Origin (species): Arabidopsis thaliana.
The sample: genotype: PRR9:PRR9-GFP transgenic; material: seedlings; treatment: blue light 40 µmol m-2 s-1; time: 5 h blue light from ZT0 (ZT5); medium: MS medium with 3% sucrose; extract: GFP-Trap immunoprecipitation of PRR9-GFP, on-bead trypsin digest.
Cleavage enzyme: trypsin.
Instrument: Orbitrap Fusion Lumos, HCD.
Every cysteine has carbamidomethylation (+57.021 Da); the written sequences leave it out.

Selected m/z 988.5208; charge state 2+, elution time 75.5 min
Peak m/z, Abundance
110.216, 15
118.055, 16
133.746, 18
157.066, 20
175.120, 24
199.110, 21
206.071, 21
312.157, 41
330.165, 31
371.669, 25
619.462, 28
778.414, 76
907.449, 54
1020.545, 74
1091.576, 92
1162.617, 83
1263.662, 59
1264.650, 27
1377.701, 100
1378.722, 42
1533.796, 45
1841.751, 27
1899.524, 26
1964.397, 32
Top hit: LSELGVNTAALEGTSSTVAR (99%)
Modified residues: none
Elemental formula: C82H142N24O32
Calculated mass: 1975.0222 Da
Share of listed intensity explained: 68%
Cleavages seen: 10 of 19
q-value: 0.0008
Observed mass: 1975.027 Da
Fragment ions: y1 175.12, y8 778.41, y9 907.45, y10 1020.55, y11 1091.58, y12 1162.62, y13 1263.66, y14 1377.70, y16 1533.80, b3 330.17, b3-H2O 312.16